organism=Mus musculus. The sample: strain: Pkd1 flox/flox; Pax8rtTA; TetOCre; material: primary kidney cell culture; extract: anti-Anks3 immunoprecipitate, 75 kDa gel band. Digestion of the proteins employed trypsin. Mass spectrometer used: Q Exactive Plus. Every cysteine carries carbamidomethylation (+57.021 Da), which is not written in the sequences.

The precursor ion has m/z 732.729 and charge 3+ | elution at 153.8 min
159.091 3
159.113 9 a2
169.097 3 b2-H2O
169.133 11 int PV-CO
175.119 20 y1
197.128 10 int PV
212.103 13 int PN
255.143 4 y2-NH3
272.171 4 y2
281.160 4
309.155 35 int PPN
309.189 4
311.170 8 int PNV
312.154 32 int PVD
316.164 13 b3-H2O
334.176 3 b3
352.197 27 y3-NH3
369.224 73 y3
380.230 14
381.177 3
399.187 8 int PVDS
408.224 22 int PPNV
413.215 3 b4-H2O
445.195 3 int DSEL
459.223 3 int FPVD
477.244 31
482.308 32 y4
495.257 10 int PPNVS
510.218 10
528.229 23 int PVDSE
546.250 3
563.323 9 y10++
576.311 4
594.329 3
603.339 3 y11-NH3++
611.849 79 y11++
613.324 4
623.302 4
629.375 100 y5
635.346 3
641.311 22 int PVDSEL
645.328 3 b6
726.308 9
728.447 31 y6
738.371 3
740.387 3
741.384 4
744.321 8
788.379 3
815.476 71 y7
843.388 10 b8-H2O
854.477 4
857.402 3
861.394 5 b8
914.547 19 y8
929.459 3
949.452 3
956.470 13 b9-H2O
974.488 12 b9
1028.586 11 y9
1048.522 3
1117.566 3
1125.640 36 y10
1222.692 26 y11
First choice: VSFPVDSELPPNVSVFIPPR
Estimated confidence: confident, 99%
Other candidates: none in contention
Modified residues: none | Formula: C103H158N24O29 | Monoisotopic mass: 2195.1627 Da | Bond coverage: 14 of 19